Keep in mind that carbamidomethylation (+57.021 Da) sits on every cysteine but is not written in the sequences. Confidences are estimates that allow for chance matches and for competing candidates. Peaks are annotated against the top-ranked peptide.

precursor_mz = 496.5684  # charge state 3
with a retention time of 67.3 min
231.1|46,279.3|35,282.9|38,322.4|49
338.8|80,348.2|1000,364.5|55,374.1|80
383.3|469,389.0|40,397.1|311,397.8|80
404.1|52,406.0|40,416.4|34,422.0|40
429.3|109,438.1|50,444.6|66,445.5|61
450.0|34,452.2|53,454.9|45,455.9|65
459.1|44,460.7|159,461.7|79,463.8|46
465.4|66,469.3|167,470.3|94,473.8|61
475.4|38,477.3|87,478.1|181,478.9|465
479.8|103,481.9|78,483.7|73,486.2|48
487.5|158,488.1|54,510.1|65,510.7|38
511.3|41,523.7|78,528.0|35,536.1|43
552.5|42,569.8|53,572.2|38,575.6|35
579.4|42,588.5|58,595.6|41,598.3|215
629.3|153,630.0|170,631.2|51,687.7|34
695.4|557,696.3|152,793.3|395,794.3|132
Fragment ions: b2 = 231.1, y5++ = 348.2, b6++ = 397.1, y3 = 469.3, y4 = 598.3, y9++ = 629.3, y5 = 695.4, y5 isotope = 696.3, b6 = 793.3, b6 isotope = 794.3
Peptide matches:
1) DDGRWYPEFFR	very strong
Mods: none
Chemical formula: C70H90N18O19
Precursor error: +13.7 ppm
Explained intensity: 42%
Bond coverage: 4 of 10
Stretches of unproven order: G3-Y6, F9-R11

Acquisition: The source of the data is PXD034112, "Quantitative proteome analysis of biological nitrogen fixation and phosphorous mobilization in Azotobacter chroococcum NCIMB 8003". Experimental condition: organism: Azotobacter chroococcum; strain: NCIMB 8003; material: cells. The peptides result from digestion with trypsin. MS instrument: Orbitrap Fusion | fragmentation: CID. Expect fragment mass errors of up to 0.5 m/z.